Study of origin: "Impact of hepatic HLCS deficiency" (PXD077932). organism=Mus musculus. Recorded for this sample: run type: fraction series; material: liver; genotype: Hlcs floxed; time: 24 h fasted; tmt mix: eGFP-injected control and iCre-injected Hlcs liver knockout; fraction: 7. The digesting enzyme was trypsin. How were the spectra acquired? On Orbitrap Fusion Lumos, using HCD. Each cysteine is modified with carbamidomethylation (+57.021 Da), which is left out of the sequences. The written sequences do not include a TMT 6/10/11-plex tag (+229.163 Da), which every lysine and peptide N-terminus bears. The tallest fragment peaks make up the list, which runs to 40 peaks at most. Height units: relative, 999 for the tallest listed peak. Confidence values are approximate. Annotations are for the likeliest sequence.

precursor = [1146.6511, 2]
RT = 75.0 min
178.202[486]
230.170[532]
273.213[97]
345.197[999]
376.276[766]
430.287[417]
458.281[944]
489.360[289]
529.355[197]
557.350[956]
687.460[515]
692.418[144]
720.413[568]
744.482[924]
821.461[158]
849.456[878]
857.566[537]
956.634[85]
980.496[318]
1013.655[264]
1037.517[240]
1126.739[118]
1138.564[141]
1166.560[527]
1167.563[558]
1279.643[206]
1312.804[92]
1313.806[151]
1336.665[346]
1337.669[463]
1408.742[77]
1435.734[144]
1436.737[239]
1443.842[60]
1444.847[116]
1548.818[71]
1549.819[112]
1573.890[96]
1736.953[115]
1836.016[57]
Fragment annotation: 376.28 -> y1 +K | 489.36 -> y2 +I | 687.46 -> y4 +PT | 744.48 -> y5 +G | 857.57 -> y6 +L | 956.63 -> y7 +V | 1013.66 -> y8 +G | 1126.74 -> y9 +L | 1312.80 -> y11 +GE | 1443.84 -> y12 +M | 345.20 -> b1 +D | 458.28 -> b2 +I | 557.35 -> b3 +V | 720.41 -> b4 +Y | 849.46 -> b5 +E | 980.50 -> b6 +M | 1037.52 -> b7 +G | 1166.56 -> b8 +E | 1279.64 -> b9 +L | 1336.67 -> b10 +G | 1435.73 -> b11 +V | 1548.82 -> b12 +L | 430.29 -> a2 | 529.36 -> a3 | 692.42 -> a4 | 821.46 -> a5 | 1138.56 -> a8 | 230.17 -> cleaved tag | 1167.56 -> b8 isotope | 1337.67 -> b10 isotope | 1436.74 -> b11 isotope | 1549.82 -> b12 isotope
Top hit: DIVYEMGELGVLGPTIK
Match confidence: 0.99
Formula: C99[13C]8H176N20[15N]2O30S
Bonds covered: 15 of 16
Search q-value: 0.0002
Protein's organism: Mus musculus
Precursor neutral mass: 2291.288 Da
Order taken from the database: P14-T15